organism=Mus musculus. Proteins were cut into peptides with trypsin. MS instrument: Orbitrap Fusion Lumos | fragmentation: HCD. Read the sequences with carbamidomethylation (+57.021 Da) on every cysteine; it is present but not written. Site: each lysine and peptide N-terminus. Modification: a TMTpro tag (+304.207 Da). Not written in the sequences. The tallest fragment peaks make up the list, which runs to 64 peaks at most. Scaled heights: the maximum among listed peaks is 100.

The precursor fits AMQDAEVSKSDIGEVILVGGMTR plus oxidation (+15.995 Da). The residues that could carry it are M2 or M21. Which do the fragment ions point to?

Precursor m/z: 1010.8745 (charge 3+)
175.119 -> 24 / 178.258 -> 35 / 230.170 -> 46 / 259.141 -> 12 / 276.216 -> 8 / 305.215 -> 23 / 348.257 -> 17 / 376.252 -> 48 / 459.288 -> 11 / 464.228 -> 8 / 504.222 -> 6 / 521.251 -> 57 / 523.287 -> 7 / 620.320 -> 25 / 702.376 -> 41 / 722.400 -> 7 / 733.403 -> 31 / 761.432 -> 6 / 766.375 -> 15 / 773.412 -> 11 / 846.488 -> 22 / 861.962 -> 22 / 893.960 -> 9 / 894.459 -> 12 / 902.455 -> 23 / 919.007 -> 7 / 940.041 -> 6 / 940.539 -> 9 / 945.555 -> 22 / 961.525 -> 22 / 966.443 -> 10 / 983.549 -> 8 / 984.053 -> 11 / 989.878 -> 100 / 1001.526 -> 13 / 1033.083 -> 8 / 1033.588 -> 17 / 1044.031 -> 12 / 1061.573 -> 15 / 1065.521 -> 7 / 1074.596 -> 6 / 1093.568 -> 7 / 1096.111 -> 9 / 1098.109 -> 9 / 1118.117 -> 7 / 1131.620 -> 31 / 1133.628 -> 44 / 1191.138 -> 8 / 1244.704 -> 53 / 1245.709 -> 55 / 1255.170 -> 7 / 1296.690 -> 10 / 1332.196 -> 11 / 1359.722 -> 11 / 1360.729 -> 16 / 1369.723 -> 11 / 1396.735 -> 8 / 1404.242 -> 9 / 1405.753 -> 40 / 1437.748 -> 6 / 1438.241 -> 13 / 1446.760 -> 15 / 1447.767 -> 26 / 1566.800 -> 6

With the modification at M2, the peptide reads AM(+15.99)QDAEVSKSDIGEVILVGGMTR. Modification at M2 explains y5 at 521.251, y11 at 1131.620 and y12 at 1244.704; modification at M21 does not.

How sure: secure, 99%
Marked peaks: 521.251 y5, 1245.709 y12 13C, 1244.704 y12, 376.252 b1, 702.376 b4-CH4SO, 1131.620 y11, 733.403 y7, 1447.767 y14 13C, 620.320 y6, 175.119 y1, 902.455 b6-CH4SO, 305.215 whole tag, 945.555 y9, 846.488 y8, 1033.588 y17^2+ 13C, 348.257 a1, 1360.729 y13 13C, 766.375 b4, 1446.760 y14, 1001.526 b7-CH4SO, 894.459 b11^2+ 13C, 259.141 y2-NH3, 459.288 b2-CH4SO, 773.412 b5-CH4SO, 984.053 y16^2+ 13C, 1369.723 b21-NH3^2+, 1359.722 y13, 966.443 b6, 893.960 b11^2+, 940.539 y15^2+ 13C, 464.228 y4, 1033.083 y17^2+, 983.549 y16^2+, 722.400 internal SKSD, 1065.521 b7, 523.287 b2, 504.222 y5-NH3, 940.041 y15^2+, 1074.596 y10